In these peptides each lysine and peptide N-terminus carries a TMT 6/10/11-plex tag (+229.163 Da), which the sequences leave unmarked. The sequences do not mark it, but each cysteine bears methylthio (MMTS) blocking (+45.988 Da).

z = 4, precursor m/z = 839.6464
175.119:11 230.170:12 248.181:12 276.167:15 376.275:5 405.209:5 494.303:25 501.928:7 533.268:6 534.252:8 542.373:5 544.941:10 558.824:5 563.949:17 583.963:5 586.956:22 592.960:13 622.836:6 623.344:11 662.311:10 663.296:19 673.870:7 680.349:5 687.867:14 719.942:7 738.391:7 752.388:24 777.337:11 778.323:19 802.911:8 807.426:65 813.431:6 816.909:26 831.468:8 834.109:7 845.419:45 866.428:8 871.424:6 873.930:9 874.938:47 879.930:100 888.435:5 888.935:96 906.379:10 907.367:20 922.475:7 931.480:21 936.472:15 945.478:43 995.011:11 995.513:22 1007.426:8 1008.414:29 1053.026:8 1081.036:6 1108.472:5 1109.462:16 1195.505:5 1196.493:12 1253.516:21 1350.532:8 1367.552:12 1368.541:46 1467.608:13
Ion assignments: 175.119 (y1); 230.170 (cleaved tag); 276.167 (y2); 405.209 (y3); 494.303 (b4^2); 501.928 (b8^3); 534.252 (y4); 544.941 (b9^3); 558.824 (b5^2); 563.949 (b10^3); 592.960 (b11^3); 623.344 (b6^2); 663.296 (y5); 687.867 (b7^2); 752.388 (b8^2); 778.323 (y6); 816.909 (b9^2); 845.419 (b10^2); 879.930 (b11-18^2); 888.935 (b11^2); 907.367 (y7); 936.472 (b12-18^2); 945.478 (b12^2); 995.011 (b13^2); 995.513 (b13^2 iso1); 1008.414 (y8); 1109.462 (y9); 1196.493 (y10); 1253.516 (y11); 1350.532 (y12-17); 1367.552 (y12)
Sequences that fit: {"KREDEEEEEGSIVNGSTTEDEEQ[+0.9840]TR": "fairly high"}
Theoretical neutral mass: 3354.5589 Da
Precursor error: -0.7 ppm
Intensity explained: 63%
Cleavages seen: 21 of 24
From protein: Nexilin (Nexn, Q7TPW1)
Location: 485-509
Measured neutral mass: 3354.556 Da
Residues the ladder does not order: K1-D4

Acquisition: Species of origin: Mus musculus. Experimental condition: strain: C57BL/6J; material: quadriceps muscle; extract: TiO2 phosphopeptide enrichment (acetyl-lysine flow-through); sex: female; mixed groups: young, aged, aged + Corylin, pooled reference. The proteins had been digested by trypsin. MS/MS acquired on Orbitrap Fusion Lumos.